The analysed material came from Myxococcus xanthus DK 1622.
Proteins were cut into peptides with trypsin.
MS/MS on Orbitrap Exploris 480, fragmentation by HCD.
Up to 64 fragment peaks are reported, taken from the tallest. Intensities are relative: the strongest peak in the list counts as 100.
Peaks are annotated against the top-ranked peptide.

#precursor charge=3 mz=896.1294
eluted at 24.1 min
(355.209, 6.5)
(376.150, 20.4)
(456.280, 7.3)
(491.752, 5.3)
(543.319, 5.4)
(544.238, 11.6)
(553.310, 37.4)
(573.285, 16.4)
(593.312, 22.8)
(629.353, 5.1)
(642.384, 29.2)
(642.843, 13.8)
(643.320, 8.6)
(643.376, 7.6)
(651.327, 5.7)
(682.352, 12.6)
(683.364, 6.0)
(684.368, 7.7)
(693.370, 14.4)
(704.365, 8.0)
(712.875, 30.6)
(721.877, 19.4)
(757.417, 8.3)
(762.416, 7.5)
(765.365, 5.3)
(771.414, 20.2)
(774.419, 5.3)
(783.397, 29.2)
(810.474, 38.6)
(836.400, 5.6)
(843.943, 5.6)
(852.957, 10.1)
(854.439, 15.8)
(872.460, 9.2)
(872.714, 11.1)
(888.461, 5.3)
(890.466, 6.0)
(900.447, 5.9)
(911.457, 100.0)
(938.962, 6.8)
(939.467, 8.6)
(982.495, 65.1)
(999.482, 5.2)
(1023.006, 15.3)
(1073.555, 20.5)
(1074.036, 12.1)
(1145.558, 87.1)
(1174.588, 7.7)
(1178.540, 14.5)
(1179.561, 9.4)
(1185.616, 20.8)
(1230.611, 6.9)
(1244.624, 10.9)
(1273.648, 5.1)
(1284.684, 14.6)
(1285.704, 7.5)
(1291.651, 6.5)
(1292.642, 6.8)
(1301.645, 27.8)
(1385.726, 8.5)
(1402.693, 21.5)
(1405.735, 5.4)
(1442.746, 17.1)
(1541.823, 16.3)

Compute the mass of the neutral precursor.
2685.366 Da, the result of (m/z minus 1.00728) times 3.

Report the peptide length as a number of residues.
26 residues in total.

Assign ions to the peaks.
355.209 is y3 +HAK, 553.310 is y5 +PT, 682.352 is y6 +E, 783.397 is y7 +T, 854.439 is y8 +A, 911.457 is y9 +G, 982.495 is y10 +A, 491.752 is y10++, 1145.558 is y11 +Y, 573.285 is y11++, 1244.624 is y12 +V, 1301.645 is y13 +G, 651.327 is y13++, 1402.693 is y14 +T, 938.962 is y18++, 1023.006 is y20++ +PA, 456.280 is b4, 543.319 is b5 +S, 642.384 is b6 +V, 810.474 is b8 +PA, 1185.616 is b11 +PYD, 593.312 is b11++, 1284.684 is b12 +V, 642.843 is b12++, 1385.726 is b13 +T, 693.370 is b13++, 1442.746 is b14 +G, 721.877 is b14++, 1541.823 is b15 +V, 771.414 is b15++, 852.957 is b16++ +Y, 888.461 is b17++ +A, 684.368 is b13-H2O++, 712.875 is b14-H2O++, 762.416 is b15-H2O++, 843.943 is b16-H2O++, 890.466 is prec-NH3+++, 376.150 is PYD internal, 544.238 is PAPYD internal, 939.467 is y18++ 13C

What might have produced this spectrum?
KVLN[+0.9840]SVPAPYDVTGVYAGATEPTHAK
Confidence: 95%
Lower-ranked matches: nothing close

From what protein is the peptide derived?
LarA-like N-terminal domain-containing protein (MXAN_1529, Q1DC42), residues 312 to 337.

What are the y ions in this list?
y3, y5, y6, y7, y8, y9, y10, y11, y12, y13, y14, y18 and y20.